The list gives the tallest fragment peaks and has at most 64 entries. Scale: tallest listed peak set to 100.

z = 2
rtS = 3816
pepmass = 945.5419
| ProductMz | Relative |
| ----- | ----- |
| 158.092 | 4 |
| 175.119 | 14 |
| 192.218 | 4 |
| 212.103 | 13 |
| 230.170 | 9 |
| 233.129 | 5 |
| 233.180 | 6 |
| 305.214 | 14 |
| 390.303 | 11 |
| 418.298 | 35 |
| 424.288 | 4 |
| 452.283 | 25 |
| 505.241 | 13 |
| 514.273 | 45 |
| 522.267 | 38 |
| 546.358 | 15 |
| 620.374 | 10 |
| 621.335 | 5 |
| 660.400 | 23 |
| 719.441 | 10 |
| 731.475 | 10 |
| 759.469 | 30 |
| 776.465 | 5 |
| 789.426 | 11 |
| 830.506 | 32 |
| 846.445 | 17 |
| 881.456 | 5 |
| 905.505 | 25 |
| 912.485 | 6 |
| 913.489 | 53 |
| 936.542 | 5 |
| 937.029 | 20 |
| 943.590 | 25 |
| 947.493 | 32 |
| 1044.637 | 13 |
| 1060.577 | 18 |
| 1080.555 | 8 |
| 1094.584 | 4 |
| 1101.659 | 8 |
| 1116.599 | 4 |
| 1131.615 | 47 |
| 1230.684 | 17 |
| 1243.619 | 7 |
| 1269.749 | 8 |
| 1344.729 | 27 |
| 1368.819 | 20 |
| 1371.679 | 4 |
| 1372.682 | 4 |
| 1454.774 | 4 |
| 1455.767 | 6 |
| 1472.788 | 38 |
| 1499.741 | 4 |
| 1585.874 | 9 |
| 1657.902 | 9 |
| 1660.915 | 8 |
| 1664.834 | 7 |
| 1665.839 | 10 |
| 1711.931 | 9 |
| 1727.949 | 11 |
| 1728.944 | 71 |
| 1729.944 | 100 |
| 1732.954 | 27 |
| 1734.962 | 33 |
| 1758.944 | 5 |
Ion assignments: 175.119 is y1, 522.267 is y4, 621.335 is y5, 789.426 is y7, 846.445 is y8, 947.493 is y9, 1060.577 is y10, 1131.615 is y11, 1230.684 is y12, 1344.729 is y13, 1472.788 is y14, 418.298 is b1, 546.358 is b2, 660.400 is b3, 759.469 is b4, 830.506 is b5, 943.590 is b6, 1044.637 is b7, 1101.659 is b8, 1269.749 is b10, 1368.819 is b11, 158.092 is y1-17, 505.241 is y4-17, 1454.774 is y14-18, 1455.767 is y14-17, 390.303 is a1, 731.475 is a4, 936.542 is parent-18^2+, 937.029 is parent-17^2+, 305.214 is whole tag
Match: [TMTpro]-LQNVAITGPAVPYSR (prob. 0.99)
Calculated mass: 1889.0695 Da
Matched intensity: 50%
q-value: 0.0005
From protein: E3 ubiquitin-protein ligase NEDD4 (Nedd4, P46935)
Order taken from the database: P9-A10, P12-S14

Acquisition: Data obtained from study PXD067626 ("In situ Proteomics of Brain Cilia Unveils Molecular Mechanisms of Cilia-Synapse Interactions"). The sample was obtained from Mus musculus. Proteins were proteolysed with trypsin. The data were collected using HCD fragmentation.